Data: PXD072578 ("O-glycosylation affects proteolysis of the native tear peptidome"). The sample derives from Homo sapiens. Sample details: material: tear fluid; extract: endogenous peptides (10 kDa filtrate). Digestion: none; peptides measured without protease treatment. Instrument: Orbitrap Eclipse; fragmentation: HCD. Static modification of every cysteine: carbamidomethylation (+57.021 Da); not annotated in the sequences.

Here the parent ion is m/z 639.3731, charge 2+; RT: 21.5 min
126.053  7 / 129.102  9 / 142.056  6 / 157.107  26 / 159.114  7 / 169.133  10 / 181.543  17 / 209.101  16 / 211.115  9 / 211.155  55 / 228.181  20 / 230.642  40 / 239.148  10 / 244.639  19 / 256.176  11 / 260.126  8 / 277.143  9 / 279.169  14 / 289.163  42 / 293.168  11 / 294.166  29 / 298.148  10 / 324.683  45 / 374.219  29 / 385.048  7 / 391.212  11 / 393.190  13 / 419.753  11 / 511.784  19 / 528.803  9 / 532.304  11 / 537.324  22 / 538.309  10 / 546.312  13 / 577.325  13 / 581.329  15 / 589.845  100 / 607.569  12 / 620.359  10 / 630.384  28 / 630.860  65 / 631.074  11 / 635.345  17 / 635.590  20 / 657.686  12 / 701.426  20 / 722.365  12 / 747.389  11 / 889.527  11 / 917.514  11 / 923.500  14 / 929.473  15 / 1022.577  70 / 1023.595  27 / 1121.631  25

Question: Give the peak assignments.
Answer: 228.181 a2, 239.148 b2-NH3, 256.176 b2, 324.683 b6^2, 374.219 b7^2, 393.190 internal-PSHA, 419.753 y8^2, 511.784 y10^2, 528.803 b10-NH3^2, 537.324 b10^2, 577.325 b5, 630.384 y6, 630.860 parent-NH3^2, 701.426 y7, 917.514 b9, 1022.577 y10, 1121.631 y11

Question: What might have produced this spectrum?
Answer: RVPSHAVVARSV
ID confidence: 0.99

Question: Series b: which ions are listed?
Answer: b2, b5, b6, b7, b9 and b10.

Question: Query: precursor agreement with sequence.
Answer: Calc. m/z 639.3755, error -3.7 ppm.

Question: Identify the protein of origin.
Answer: Lactotransferrin (LTF, P02788), residues 268 to 279.